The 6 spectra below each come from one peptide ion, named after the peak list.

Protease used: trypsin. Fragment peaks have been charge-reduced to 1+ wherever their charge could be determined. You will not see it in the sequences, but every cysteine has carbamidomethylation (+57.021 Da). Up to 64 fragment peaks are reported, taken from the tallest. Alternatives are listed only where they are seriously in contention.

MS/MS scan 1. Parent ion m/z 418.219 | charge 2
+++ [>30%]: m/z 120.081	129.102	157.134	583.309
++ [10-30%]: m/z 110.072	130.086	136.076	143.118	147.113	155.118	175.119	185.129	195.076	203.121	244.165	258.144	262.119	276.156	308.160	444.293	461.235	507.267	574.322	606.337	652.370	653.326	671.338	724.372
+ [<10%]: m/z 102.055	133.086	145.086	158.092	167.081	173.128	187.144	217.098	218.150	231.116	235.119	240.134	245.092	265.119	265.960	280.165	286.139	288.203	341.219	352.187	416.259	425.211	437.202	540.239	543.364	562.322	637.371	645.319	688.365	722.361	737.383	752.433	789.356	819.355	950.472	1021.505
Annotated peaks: {"120.081": "imm(F)", "129.102": "y1-H2O", "130.086": "y1-NH3", "147.113": "y1", "218.150": "y2", "245.092": "b2-NH3", "262.119": "b2", "286.139": "internal LGD", "461.235": "y5", "574.322": "y6", "671.338": "y7-NH3", "688.365": "y7"}
Best candidate: FNLGDAAK, very strong

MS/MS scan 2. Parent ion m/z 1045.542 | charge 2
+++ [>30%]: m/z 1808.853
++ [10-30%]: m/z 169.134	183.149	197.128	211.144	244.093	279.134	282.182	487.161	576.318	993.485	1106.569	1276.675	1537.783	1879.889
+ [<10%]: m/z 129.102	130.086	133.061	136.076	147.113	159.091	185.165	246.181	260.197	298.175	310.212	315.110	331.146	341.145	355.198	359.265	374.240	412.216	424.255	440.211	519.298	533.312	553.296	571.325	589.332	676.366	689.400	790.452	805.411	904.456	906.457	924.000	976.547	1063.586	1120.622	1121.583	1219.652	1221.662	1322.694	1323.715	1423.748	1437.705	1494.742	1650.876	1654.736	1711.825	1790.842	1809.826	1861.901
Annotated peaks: {"129.102": "y1-H2O", "130.086": "y1-NH3", "147.113": "y1", "244.093": "b2", "260.197": "y2", "310.212": "internal PVI", "341.145": "b3", "374.240": "y3", "412.216": "a4", "424.255": "internal PVIN", "440.211": "b4", "553.296": "b5", "571.325": "y5-H2O", "589.332": "y5", "676.366": "y6", "805.411": "y7", "906.457": "y8", "924.000": "y17++", "993.485": "y9", "1106.569": "y10", "1219.652": "y11", "1276.675": "y12", "1423.748": "y13", "1537.783": "y14", "1650.876": "y15"}
Best candidate: DQPVINFGIISTESSQNLK, very strong

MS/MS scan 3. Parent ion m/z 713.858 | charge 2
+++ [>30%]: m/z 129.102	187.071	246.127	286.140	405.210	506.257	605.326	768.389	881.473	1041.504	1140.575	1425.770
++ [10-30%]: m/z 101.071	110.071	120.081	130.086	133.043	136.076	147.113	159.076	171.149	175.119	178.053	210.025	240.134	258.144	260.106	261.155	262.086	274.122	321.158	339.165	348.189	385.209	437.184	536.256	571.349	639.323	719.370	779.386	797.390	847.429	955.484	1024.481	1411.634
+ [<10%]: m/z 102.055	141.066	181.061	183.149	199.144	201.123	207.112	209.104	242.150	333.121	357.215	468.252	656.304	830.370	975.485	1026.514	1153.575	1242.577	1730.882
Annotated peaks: {"102.055": "imm(E)", "129.102": "y1-H2O", "130.086": "y1-NH3", "133.043": "imm(C(cam))", "136.076": "imm(Y)", "147.113": "y1", "159.076": "a2", "171.149": "internal VV-CO", "187.071": "b2", "199.144": "internal VV", "201.123": "internal VT", "246.127": "internal CL-CO", "258.144": "a3", "260.106": "internal VC", "261.155": "y3", "274.122": "internal CL", "286.140": "b3", "348.189": "y4", "357.215": "a4", "385.209": "b4", "405.210": "y5", "437.184": "internal CLY", "506.257": "y6", "536.256": "internal VCLY", "605.326": "y7", "768.389": "y8", "881.473": "y9", "1024.481": "y10-NH3", "1041.504": "y10", "1140.575": "y11"}
Best candidate: GEVVCLYVTGSGGK at M+1, very strong

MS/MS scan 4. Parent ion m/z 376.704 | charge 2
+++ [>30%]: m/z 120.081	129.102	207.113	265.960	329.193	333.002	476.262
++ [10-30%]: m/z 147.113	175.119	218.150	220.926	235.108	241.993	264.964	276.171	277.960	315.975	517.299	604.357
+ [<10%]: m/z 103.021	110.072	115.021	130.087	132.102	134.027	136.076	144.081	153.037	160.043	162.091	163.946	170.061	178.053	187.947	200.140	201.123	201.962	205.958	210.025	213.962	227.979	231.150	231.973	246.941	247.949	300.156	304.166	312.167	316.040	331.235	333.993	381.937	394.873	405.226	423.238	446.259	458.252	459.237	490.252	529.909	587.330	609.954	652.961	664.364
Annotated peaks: {"120.081": "imm(F)", "129.102": "y1-H2O", "130.087": "y1-NH3", "147.113": "y1", "200.140": "y2-H2O", "201.123": "y2-NH3", "207.113": "a2", "218.150": "y2", "235.108": "b2", "300.156": "internal ADI", "331.235": "y3", "446.259": "y4", "517.299": "y5", "664.364": "y6"}
Best candidate: SFADIAK at M+1, strong

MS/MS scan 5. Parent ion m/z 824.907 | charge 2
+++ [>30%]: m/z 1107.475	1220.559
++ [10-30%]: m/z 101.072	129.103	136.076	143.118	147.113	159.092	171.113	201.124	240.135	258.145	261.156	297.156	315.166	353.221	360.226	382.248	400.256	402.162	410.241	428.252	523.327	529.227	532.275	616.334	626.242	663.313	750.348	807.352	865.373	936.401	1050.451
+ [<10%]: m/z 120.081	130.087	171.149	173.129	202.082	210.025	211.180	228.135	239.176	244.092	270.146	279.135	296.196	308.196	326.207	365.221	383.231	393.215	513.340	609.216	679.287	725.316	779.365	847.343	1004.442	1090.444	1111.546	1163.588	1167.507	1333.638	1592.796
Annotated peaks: {"129.103": "y1-H2O", "130.087": "y1-NH3", "143.118": "a2", "147.113": "y1", "171.113": "b2", "173.129": "internal SL-CO", "201.124": "internal SL", "228.135": "b3", "240.135": "internal LGS-H2O", "258.145": "internal LGS", "261.156": "y2", "297.156": "b4-H2O", "315.166": "b4", "360.226": "y3", "400.256": "a5", "410.241": "b5-H2O", "428.252": "b5", "523.327": "b6-H2O", "532.275": "y5", "663.313": "y6", "750.348": "y7", "865.373": "y8", "936.401": "y9", "1050.451": "y10", "1090.444": "y11-NH3", "1107.475": "y11", "1220.559": "y12", "1333.638": "y13"}
Best candidate: GLGSLLGNADSMGDVNK at M+1, very strong

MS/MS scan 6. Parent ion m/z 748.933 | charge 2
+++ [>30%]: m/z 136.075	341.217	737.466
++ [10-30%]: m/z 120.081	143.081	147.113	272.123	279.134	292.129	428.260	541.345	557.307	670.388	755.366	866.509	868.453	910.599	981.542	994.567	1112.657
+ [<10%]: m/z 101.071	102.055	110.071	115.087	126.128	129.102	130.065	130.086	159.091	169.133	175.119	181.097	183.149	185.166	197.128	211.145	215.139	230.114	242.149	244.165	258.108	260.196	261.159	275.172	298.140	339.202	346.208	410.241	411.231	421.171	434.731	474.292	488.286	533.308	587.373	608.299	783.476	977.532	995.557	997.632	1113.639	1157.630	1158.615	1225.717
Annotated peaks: {"102.055": "imm(E)", "115.087": "a2", "129.102": "y1-H2O", "130.086": "y1-NH3", "143.081": "b2", "147.113": "y1", "272.123": "b3", "474.292": "y4", "587.373": "y5", "910.599": "y8", "997.632": "y9", "1112.657": "y10"}
Best candidate: AAELDSPLLLLVDK, strong